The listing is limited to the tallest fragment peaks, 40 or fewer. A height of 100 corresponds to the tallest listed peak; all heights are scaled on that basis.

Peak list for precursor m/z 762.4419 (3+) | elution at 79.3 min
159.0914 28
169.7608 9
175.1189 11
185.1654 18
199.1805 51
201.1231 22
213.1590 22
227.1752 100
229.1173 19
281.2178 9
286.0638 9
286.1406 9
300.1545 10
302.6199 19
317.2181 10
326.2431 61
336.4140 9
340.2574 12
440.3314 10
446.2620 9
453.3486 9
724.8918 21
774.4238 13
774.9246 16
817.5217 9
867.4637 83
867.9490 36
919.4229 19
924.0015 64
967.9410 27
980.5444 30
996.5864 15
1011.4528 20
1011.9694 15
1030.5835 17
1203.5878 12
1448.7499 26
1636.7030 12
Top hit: ILVLLGEVGGVEEYRVIEAVK
Certainty: 0.90
PTMs: none
Calculated monoisotopic mass: 2284.3042 Da
Order not shown by the fragments: G6-E7, G9-I17, A19-K21
Peaks accounted for: {"b2": 227.1752, "y16 2+": 867.4637, "y17 2+": 924.0015, "b3": 326.2431, "a2": 199.1805, "y18 2+": 980.5444, "internal LV": 213.1590, "internal EV-CO": 201.1231, "y13 2+": 724.8918, "internal EV": 229.1173, "internal LV-CO": 185.1654, "y14 2+ M+1": 774.9246, "y14 2+": 774.4238, "internal LGE": 300.1545, "y3": 317.2181, "internal GEV": 286.1406, "y4": 446.2620}

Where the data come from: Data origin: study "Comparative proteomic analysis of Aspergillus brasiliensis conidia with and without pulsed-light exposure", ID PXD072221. Species: Aspergillus brasiliensis CBS 101740. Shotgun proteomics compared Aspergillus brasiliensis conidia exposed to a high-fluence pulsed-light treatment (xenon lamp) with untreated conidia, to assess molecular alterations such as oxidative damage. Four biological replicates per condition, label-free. For digestion, trypsin was used. The spectra were recorded on Q Exactive HF.